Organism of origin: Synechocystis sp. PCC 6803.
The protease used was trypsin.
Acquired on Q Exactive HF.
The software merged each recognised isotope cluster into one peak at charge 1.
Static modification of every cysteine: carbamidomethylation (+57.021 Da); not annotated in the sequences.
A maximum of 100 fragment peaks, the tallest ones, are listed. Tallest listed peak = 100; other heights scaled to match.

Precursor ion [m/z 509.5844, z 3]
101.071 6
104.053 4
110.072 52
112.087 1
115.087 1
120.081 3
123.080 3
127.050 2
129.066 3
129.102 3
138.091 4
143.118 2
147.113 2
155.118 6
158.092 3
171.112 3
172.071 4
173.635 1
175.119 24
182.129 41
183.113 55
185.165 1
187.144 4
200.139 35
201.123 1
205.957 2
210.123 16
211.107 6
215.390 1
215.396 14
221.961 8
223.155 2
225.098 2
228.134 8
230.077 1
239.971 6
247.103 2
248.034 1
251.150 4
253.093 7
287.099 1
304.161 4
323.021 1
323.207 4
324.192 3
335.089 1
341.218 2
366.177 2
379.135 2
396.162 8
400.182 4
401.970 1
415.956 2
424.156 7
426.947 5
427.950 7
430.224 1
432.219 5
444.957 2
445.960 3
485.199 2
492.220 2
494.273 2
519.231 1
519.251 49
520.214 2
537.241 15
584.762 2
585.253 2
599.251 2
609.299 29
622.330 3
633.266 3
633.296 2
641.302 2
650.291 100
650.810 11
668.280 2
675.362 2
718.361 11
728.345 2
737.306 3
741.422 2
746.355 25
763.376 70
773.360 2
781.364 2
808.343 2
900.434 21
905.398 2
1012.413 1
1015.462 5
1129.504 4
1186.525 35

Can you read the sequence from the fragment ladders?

At charge 3+, a precursor m/z of 509.5844 gives a neutral mass of 1525.731 Da.

y series, reading in from the C-terminus, initial value water plus a proton (19.018):
y1 175.119: +156.101 = R
y2 304.161: +129.042 = E
y3 432.219: +128.058 = Q
y4 519.251: +87.032 = S
y5 650.291: +131.040 = M
y6 763.376: +113.085 = L/I
y7 900.434: +137.058 = H
y8 1015.462: +115.028 = D
y9 1129.504: +114.042 = N
y10 1186.525: +57.021 = G
What remains between the final y ion and the whole peptide (MH+)? 340.21 = residues left unassigned

b series (read from the N-terminus; start 1.007, a proton):
b2 228.134: +227.127 = a gap that may be A + R, or L/I + N, or Q + V (this step gives no order)
b3 341.218: +113.084 = L/I

These steps get as far as <227.127>LGNDHLMSQER, leaving the gaps open. L stands for leucine or isoleucine, which have the same mass.

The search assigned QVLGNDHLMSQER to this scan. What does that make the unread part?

227.127 = QV (calculated 227.127)
The peptide's calculated mass is 1525.731 Da.

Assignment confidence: high, 99%
Ion assignments:
y1 +R: 175.119
y2 +E: 304.161
y3 +Q: 432.219
y4 +S: 519.251
y5 +M: 650.291
y6 +L: 763.376
y7 +H: 900.434
y8 +D: 1015.462
y9 +N: 1129.504
y10 +G: 1186.525
b2 +QV: 228.134
b3 +L: 341.218
y1-NH3: 158.092
y5-NH3: 633.266
y10-H2O++: 584.762
y10-NH3++: 585.253
y11-H2O++: 641.302
b2-H2O: 210.123
b2-NH3: 211.107
b3-H2O: 323.207
b3-NH3: 324.192
b5-H2O: 494.273
b6-H2O: 609.299
b7-H2O: 746.355
b8-H2O++: 430.224
a1: 101.071
a2: 200.139
int(LG-CO): 143.118
int(LG): 171.112
int(GN): 172.071
int(HL-CO): 223.155
int(DH-CO): 225.098
int(ND): 230.077
int(HL): 251.150
int(DH): 253.093
int(GND): 287.099
int(DHL): 366.177
int(LGND): 400.182
int(GNDH): 424.156
imm(M): 104.053
imm(H): 110.072
imm(R-NH3): 112.087